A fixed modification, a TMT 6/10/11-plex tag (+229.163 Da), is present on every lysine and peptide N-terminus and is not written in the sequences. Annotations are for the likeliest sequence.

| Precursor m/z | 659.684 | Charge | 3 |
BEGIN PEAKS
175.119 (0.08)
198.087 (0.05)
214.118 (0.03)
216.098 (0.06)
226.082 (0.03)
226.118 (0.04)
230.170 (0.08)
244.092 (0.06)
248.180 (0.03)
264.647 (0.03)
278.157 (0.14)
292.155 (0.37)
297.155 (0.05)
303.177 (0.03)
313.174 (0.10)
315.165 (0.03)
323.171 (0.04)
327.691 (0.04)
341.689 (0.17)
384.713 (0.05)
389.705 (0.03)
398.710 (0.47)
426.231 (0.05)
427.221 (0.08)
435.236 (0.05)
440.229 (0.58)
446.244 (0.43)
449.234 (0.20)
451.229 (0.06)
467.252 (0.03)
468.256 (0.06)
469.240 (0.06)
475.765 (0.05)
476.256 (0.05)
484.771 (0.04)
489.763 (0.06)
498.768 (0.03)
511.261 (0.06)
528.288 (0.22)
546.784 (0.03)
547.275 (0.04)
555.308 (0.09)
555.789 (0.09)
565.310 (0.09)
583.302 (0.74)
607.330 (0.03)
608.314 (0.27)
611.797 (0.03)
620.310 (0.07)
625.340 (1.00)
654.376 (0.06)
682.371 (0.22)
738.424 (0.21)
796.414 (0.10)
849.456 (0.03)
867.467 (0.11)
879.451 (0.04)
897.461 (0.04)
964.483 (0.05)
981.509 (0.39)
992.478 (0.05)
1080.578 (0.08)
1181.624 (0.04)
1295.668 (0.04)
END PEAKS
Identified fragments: y1 175.12, y2 303.18, y4 528.29, y4^2 264.65, y5 625.34, y5^2 313.17, y6 738.42, y7 867.47, y8 981.51, y9 1080.58, y10 1181.62, y11 1295.67, b2 446.24, b3 583.30, b3^2 292.16, b4 682.37, b4^2 341.69, b5 796.41, b5^2 398.71, b6 897.46, b6^2 449.23, b7^2 498.77, b8^2 555.79, b9^2 620.31, y4-NH3 511.26, y5-NH3 608.31, y7-H2O 849.46, y8-NH3 964.48, b5-H2O^2 389.71, b6-H2O 879.45, b6-H2O^2 440.23, b7-H2O^2 489.76, b8-H2O^2 546.78, b8-NH3^2 547.28, b9-NH3^2 611.80, a3 555.31, a4 654.38, int(NT-H2O) 198.09, int(VN) 214.12, int(NT) 216.10, int(NE-H2O) 226.08, int(PQ) 226.12, int(NE) 244.09, int(VNT-H2O) 297.16, int(VNT) 315.17, int(PPQ) 323.17, int(PPQQ) 451.23, whole tag 230.17
Candidates, best first:
1. TDHVNTVNELPPQQR	0.99
Modified residues: only the fixed ones; Elemental formula: C81[13C]4H138N25[15N]O28; Matched intensity: 89%; Cleavages seen: 12 of 14; Measured neutral mass: 1976.030 Da; Order not fixed by the main ion series: T1-D2, P12-Q13

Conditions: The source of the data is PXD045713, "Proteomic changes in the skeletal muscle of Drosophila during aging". The material is from Drosophila melanogaster. The proteins underwent trypsin digestion. Instrument = Orbitrap Fusion; fragmentation = HCD.